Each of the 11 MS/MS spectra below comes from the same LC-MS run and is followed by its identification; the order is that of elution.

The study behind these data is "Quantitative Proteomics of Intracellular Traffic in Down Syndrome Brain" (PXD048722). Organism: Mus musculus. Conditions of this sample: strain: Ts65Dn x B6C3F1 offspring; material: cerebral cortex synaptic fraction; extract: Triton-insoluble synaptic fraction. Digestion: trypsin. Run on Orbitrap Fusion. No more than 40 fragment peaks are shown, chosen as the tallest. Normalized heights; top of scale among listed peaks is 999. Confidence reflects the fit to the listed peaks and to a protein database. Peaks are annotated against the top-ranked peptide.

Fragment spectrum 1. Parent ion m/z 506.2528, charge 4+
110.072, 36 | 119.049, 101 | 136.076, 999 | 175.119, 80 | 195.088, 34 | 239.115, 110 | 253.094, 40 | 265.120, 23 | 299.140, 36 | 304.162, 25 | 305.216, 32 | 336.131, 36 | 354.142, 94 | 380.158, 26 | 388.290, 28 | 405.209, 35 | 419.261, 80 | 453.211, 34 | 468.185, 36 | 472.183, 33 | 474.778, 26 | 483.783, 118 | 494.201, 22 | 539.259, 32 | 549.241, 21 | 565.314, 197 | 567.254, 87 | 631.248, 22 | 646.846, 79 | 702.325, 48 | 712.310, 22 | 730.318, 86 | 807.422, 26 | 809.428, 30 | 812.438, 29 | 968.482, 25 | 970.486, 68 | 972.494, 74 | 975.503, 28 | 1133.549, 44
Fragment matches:
110.07 imm(H)
136.08 imm(Y)
175.12 y1
239.12 b2
253.09 HD internal
304.16 y2
305.22 tag ion
336.13 b3-H2O
354.14 b3
405.21 y3
419.26 y4^2
453.21 b4
474.78 y5-H2O^2
483.78 y5^2
539.26 a6
549.24 b6-H2O
565.31 y6^2
567.25 b6
646.85 y7^2
702.33 a7
712.31 b7-H2O
730.32 b7
Putative peptide: THDVGGYYYEK[TMTpro]TER
Conf.: 99%
Other candidates: none
Monoisotopic mass: 2020.9815 Da
Mass error: +0.3 ppm
Intensity explained: 77%
Cleavages seen: 11 of 13
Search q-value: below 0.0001

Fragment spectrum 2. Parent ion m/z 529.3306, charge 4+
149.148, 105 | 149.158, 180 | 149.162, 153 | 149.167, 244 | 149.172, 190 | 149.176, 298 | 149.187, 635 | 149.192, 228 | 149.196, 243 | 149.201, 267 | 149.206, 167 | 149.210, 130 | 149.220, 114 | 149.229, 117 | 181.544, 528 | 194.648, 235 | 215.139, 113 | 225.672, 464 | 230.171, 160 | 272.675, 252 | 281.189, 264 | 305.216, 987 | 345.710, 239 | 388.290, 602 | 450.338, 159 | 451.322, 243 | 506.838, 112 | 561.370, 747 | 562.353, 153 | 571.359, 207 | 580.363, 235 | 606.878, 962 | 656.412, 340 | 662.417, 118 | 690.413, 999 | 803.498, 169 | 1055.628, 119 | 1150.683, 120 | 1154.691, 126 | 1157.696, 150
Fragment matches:
272.68 b2-NH3^2
281.19 b2^2
305.22 tag ion
345.71 b3^2
451.32 y1
506.84 y3^2
561.37 b2
562.35 y2-H2O
571.36 y4^2
580.36 y2
606.88 y5^2
656.41 y6^2
662.42 a3
690.41 b3
803.50 b4
Putative peptide: K[TMTpro]QEIVAEK[TMTpro]EK[TMTpro]
Conf.: 98%
Other candidates: none
Monoisotopic mass: 2113.2928 Da
Mass error: +0.2 ppm
Intensity explained: 51%
Cleavages seen: 8 of 9
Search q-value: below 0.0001

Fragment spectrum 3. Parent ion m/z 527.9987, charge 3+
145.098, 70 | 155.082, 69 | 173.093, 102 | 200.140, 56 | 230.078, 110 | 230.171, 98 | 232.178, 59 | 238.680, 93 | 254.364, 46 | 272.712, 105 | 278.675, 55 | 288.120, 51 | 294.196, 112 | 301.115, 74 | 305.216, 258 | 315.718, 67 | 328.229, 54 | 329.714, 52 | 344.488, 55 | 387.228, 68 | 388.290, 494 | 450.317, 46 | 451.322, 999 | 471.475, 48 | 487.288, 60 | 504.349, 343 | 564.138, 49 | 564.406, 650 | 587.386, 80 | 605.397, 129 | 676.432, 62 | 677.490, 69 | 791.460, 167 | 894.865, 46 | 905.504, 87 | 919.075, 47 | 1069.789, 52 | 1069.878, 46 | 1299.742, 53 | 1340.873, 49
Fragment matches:
145.10 AT-CO internal
155.08 AT-H2O internal
173.09 AT internal
230.08 DN internal
288.12 TAD internal
294.20 b3-H2O^2
301.12 ADN internal
305.22 tag ion
329.71 b4-H2O^2
387.23 b5-H2O^2
451.32 y1
504.35 b2
564.41 y2
587.39 b3-H2O
605.40 b3
676.43 b4
677.49 y3
791.46 b5
905.50 b6
Putative peptide: K[TMTpro]ATADNLIK[TMTpro]
Conf.: 95%
Other candidates: none
Monoisotopic mass: 1580.9747 Da
Mass error: -0.3 ppm
Intensity explained: 68%
Cleavages seen: 7 of 8
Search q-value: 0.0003

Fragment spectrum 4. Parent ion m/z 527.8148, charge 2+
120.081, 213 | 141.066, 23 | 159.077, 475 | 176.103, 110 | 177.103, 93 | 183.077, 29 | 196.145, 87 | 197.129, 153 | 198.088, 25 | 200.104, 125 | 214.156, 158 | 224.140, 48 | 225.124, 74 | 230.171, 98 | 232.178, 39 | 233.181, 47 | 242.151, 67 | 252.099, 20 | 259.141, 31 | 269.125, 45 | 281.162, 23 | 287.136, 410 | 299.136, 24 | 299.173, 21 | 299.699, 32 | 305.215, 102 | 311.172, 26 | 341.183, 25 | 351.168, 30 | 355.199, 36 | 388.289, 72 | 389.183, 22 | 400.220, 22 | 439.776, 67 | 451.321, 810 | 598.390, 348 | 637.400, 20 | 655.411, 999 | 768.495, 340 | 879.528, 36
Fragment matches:
120.08 imm(F)
141.07 b2-H2O
159.08 b2
200.10 AQ internal
214.16 QL-CO internal
242.15 QL internal
259.14 a3
269.13 b3-H2O
287.14 b3
299.17 QLG internal
305.22 tag ion
400.22 b4
451.32 y1
598.39 y2
637.40 y3-H2O
655.41 y3
768.50 y4
879.53 y5-NH3
Putative peptide: SAQLGFK[TMTpro]
Conf.: 99%
Other candidates: none
Monoisotopic mass: 1053.6143 Da
Mass error: +0.7 ppm
Intensity explained: 78%
Cleavages seen: 5 of 6
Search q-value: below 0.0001

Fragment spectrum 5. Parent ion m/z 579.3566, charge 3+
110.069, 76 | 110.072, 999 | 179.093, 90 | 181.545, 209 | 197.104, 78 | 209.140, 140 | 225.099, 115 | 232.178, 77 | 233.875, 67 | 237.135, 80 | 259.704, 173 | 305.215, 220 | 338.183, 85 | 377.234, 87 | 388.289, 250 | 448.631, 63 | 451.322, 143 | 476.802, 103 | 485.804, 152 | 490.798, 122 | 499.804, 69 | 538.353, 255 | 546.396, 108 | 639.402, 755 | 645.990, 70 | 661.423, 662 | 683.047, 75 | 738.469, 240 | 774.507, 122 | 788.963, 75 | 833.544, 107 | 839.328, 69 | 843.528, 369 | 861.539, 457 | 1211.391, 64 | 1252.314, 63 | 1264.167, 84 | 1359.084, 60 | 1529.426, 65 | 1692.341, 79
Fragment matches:
110.07 imm(H)
197.10 SH-CO internal
209.14 HV-CO internal
225.10 SH internal
237.14 HV internal
305.22 tag ion
338.18 LSH internal
451.32 y1
490.80 b6-H2O^2
499.80 b6^2
538.35 y2
546.40 b2
639.40 y3
661.42 b3
738.47 y4
774.51 b4
833.54 a5
843.53 b5-H2O
861.54 b5
Putative peptide: K[TMTpro]IDLSHVTSK[TMTpro]
Conf.: 85%
Other candidates: [TMTpro]-KIDLSHVTSK[TMTpro] (10%)
Monoisotopic mass: 1735.0489 Da
Mass error: -0.5 ppm
Intensity explained: 71%
Cleavages seen: 8 of 9
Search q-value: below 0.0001

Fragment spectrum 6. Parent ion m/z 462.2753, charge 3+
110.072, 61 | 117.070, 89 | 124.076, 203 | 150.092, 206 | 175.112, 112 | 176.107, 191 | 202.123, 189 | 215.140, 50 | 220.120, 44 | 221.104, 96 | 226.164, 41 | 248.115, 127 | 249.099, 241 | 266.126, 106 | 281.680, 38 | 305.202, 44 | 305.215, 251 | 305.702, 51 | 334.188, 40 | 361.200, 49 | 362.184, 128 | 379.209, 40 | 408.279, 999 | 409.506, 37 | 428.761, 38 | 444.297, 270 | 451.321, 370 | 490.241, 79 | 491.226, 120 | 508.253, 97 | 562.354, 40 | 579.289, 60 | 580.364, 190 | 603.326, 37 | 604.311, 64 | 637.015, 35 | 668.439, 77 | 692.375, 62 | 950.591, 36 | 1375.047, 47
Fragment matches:
110.07 imm(H)
226.16 y1^2
248.12 b2-H2O
249.10 b2-NH3
266.13 b2
281.68 y2-H2O^2
305.22 tag ion
361.20 b3-H2O
362.18 b3-NH3
379.21 b3
451.32 y1
490.24 b4-H2O
491.23 b4-NH3
508.25 b4
562.35 y2-H2O
580.36 y2
603.33 b5-H2O
604.31 b5-NH3
692.38 b6
Putative peptide: QHIELALEK[TMTpro]
Conf.: 99%
Other candidates: none
Monoisotopic mass: 1383.8047 Da
Mass error: -0.4 ppm
Intensity explained: 42%
Cleavages seen: 6 of 8
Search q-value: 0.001

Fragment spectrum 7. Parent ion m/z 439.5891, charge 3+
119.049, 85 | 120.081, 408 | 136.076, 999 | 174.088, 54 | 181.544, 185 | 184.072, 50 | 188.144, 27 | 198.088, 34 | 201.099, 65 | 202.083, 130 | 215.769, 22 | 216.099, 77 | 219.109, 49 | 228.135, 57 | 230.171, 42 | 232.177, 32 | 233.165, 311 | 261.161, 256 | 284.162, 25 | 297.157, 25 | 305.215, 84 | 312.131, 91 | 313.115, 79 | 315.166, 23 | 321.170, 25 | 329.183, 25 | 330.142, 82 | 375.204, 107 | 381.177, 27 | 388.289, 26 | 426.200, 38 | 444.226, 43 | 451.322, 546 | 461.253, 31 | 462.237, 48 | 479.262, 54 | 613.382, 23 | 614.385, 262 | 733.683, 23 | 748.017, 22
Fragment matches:
120.08 imm(F)
136.08 imm(Y)
174.09 NS-CO internal
184.07 NS-H2O internal
198.09 SQ-H2O internal
202.08 NS internal
216.10 SQ internal
228.14 LN internal
233.17 a2
261.16 b2
297.16 LNS-H2O internal
305.22 tag ion
312.13 NSQ-H2O internal
315.17 LNS internal
329.18 SQI internal
330.14 NSQ internal
375.20 b3
444.23 b4-H2O
451.32 y1
462.24 b4
614.39 y2
Putative peptide: FLNSQIYK[TMTpro]
Conf.: 99%
Other candidates: none
Monoisotopic mass: 1315.7461 Da
Mass error: -0.5 ppm
Intensity explained: 81%
Cleavages seen: 5 of 7
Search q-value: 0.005

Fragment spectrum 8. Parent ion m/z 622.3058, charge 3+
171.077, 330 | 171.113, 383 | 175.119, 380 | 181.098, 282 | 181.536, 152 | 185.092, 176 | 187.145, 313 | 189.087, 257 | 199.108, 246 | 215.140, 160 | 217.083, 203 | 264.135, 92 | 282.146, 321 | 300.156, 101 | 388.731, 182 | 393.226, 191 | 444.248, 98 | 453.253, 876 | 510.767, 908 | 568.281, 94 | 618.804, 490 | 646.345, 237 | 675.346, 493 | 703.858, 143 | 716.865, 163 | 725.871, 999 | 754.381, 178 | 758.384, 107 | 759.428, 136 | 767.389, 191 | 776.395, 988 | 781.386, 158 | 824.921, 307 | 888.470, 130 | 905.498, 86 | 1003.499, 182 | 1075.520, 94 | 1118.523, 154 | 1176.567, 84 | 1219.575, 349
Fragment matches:
171.11 PT-CO internal
175.12 y1
181.10 PT-H2O internal
187.15 TL-CO internal
189.09 a2
199.11 PT internal
215.14 TL internal
217.08 b2
282.15 PTT-H2O internal
300.16 PTT internal
388.73 y6^2
393.23 y3
444.25 y7-H2O^2
453.25 y7^2
510.77 y8^2
568.28 y9^2
618.80 y10^2
646.35 y5-NH3
675.35 y11^2
716.87 y12-H2O^2
725.87 y12^2
759.43 y6-NH3
767.39 y13-H2O^2
776.40 y13^2
824.92 y14^2
888.47 y7-NH3
905.50 y7
1003.50 y8-NH3
1118.52 y9-NH3
1219.58 y10-NH3
Putative peptide: TDPTTLTDDEINRFAR
Conf.: 99%
Other candidates: none
Monoisotopic mass: 1863.8963 Da
Mass error: -0.4 ppm
Intensity explained: 87%
Cleavages seen: 11 of 15
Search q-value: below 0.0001

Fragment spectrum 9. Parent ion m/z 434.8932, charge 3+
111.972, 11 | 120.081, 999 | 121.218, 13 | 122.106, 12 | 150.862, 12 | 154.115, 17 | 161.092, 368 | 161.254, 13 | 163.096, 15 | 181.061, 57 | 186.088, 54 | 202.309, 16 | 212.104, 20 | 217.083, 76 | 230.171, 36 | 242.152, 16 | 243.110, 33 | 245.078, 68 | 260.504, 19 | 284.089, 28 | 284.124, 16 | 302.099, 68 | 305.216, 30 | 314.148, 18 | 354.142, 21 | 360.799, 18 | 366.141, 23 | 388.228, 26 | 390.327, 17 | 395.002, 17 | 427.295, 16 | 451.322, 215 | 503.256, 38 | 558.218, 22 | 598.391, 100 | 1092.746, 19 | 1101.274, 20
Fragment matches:
120.08 imm(F)
186.09 AN internal
217.08 a2
243.11 GAN internal
245.08 b2
284.09 b3-H2O
302.10 b3
305.22 tag ion
314.15 GANA internal
451.32 y1
558.22 b6
598.39 y2
Putative peptide: DEGANAFFK[TMTpro]
Conf.: 99%
Other candidates: none
Monoisotopic mass: 1301.6577 Da
Mass error: +0.1 ppm
Intensity explained: 67%
Cleavages seen: 5 of 8
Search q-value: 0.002

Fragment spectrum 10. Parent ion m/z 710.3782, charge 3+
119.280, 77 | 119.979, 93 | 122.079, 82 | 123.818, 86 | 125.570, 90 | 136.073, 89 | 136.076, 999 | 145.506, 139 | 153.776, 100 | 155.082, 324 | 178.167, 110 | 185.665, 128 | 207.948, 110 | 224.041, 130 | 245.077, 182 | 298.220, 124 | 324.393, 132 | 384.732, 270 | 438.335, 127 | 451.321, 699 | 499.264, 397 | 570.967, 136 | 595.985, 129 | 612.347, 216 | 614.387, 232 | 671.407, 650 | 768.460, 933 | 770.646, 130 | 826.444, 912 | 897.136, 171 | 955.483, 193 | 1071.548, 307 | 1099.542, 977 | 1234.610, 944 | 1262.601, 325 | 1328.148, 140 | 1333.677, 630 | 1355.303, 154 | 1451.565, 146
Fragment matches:
136.08 imm(Y)
155.08 PG internal
245.08 DE internal
384.73 y4^2
451.32 y1
499.26 b5
612.35 b6
614.39 y2
671.41 y3
768.46 y4
826.44 b8
955.48 b9
1071.55 a11
1099.54 b11
1234.61 a12
1262.60 b12
Putative peptide: AGRVDLVDESGYVPGYK[TMTpro]
Conf.: 99%
Other candidates: none
Monoisotopic mass: 2128.1125 Da
Mass error: +0.1 ppm
Intensity explained: 72%
Cleavages seen: 10 of 16
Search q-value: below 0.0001

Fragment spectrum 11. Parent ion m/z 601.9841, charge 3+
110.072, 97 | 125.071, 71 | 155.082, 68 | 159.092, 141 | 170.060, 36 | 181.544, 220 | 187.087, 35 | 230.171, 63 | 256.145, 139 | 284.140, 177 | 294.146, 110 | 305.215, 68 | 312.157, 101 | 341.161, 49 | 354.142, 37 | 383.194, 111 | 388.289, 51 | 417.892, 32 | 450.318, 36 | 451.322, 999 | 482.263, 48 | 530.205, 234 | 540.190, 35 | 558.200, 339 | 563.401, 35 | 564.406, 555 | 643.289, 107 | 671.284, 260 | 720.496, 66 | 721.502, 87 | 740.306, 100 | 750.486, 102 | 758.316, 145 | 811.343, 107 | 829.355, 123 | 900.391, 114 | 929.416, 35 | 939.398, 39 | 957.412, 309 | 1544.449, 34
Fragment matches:
110.07 imm(H)
155.08 GP internal
159.09 imm(W)
256.15 PW-CO internal
284.14 PW internal
305.22 tag ion
341.16 GPW internal
354.14 TDH internal
451.32 y1
530.21 a5
540.19 b5-H2O
558.20 b5
564.41 y2
643.29 a6
671.28 b6
740.31 b7-H2O
750.49 y3
758.32 b7
811.34 b8-H2O
829.36 b8
900.39 b9
929.42 a10
939.40 b10-H2O
957.41 b10
Putative peptide: CTTDHISAAGPWLK[TMTpro]
Conf.: 99%
Other candidates: none
Monoisotopic mass: 1802.9310 Da
Mass error: -0.3 ppm
Intensity explained: 79%
Cleavages seen: 9 of 13
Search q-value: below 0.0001